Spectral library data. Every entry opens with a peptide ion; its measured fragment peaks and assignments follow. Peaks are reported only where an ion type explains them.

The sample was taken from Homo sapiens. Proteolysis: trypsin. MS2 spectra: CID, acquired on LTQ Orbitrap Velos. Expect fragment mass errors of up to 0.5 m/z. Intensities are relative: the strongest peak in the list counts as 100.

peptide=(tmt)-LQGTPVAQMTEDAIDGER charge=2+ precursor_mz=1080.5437
343.41,12 [b1]
361.26,79 [y3]
362.25,13 [y3+i]
443.53,9 [a2]
459.30,8 [y4-NH3]
471.42,38 [b2]
528.43,24 [b3]
601.59,37 [a4]
629.46,96 [b4]
630.50,14 [b4+i]
642.56,15 [y6-H2O]
660.44,79 [y6]
661.52,32 [y6+i]
775.40,34 [y7]
776.44,12 [y7+i]
797.60,12 [a6]
807.74,9 [b6-H2O]
808.65,10 [b6-NH3]
825.66,28 [b6]
826.59,10 [b6+i]
896.83,36 [b7]
1005.64,15 [y9]
1024.78,19 [b8]
1136.66,30 [y10]
1137.58,9 [y10+i]
1155.81,20 [b9]
1247.71,15 [y11-NH3]
1256.76,12 [b10]
1264.68,10 [y11]
1335.81,37 [y12]
1336.70,17 [y12+i]
1385.84,19 [b11]
1386.85,10 [b11+i]
1500.93,100 [b12]
1502.05,50 [b12+i]
1531.86,90 [y14]
1532.88,61 [y14+i]
1571.99,9 [b13]
1633.03,8 [y15]
1800.11,95 [b15]
1800.98,87 [b15+i]
Posterior probability: 0.99

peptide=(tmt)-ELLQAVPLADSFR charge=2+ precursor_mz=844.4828
331.26,14 [a1]
359.25,35 [b1]
360.25,8 [b1+i]
409.23,56 [y3]
410.30,12 [y3+i]
444.38,9 [a2]
472.36,46 [b2]
473.30,7 [b2+i]
524.28,7 [y4]
557.31,11 [a3]
585.34,50 [b3]
586.42,14 [b3+i]
685.54,8 [a4]
713.50,57 [b4]
714.48,23 [b4+i]
756.57,6 [a5]
784.52,73 [b5]
785.53,33 [b5+i]
787.55,7 [y7-H2O]
788.47,9 [y7-NH3]
805.47,97 [y7]
806.49,48 [y7+i]
883.58,100 [b6]
884.61,43 [b6+i]
904.53,25 [y8]
905.51,13 [y8+i]
952.58,6 [a7]
975.53,43 [y9]
976.53,23 [y9+i]
1085.72,6 [y10-H2O]
1086.56,19 [y10-NH3]
1087.55,8 [y10-NH3+i]
1093.86,6 [b8]
1103.60,34 [y10]
1104.64,19 [y10+i]
1216.68,24 [y11]
1217.68,16 [y11+i]
1279.79,24 [b10]
1280.86,18 [b10+i]
1329.87,19 [y12]
1330.82,16 [y12+i]
Posterior probability: 0.99

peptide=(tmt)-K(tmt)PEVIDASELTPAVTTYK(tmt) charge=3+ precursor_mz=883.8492
376.31,12 [y1]
539.29,11 [y2]
570.90,17 [b6(2+)]
587.48,5 [b1]
606.36,4 [b7(2+)]
640.45,13 [y3]
649.83,6 [b8(2+)]
714.55,43 [b9(2+)]
741.47,34 [y4]
742.53,14 [y4+i]
771.11,55 [b10(2+)]
812.72,29 [b11-H2O(2+) or y13(2+)]
821.69,100 [b11(2+)]
840.59,10 [y5]
905.49,4 [b13(2+)]
911.57,4 [y6]
912.52,5 [b4]
955.26,25 [b14(2+)]
1007.69,7 [b5-H2O]
1008.60,100 [y7]
1009.61,50 [y7+i]
1025.60,4 [b5]
1047.40,8 [b16-H2O(2+)]
1056.30,5 [b16(2+)]
1109.64,21 [y8]
1110.77,13 [y8+i]
1222.82,9 [y9]
1223.86,4 [y9+i]
1427.76,6 [b9]
1642.10,8 [b11]
1642.93,6 [b11+i]
Posterior probability: 0.99

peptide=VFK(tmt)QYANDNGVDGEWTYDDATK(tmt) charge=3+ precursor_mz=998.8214
376.39,19 [y1]
477.34,33 [y2]
548.38,53 [y3]
663.42,42 [y4]
664.38,21 [y4+i]
732.51,21 [b4]
778.43,84 [y5]
779.49,21 [y5+i]
791.18,100 [b12(2+)]
895.54,21 [b5]
941.51,91 [y6]
942.57,41 [y6+i]
966.64,27 [b6]
967.63,16 [b6+i]
1042.54,87 [y7]
1043.63,39 [y7+i]
1167.03,50 [b18(2+)]
1195.56,30 [b8]
1228.71,60 [y8]
1229.69,54 [y8+i]
1414.85,63 [y10]
1415.68,39 [y10+i]
1529.69,23 [y11]
1685.95,20 [y13]
1687.07,15 [y13+i]
Posterior probability: 0.99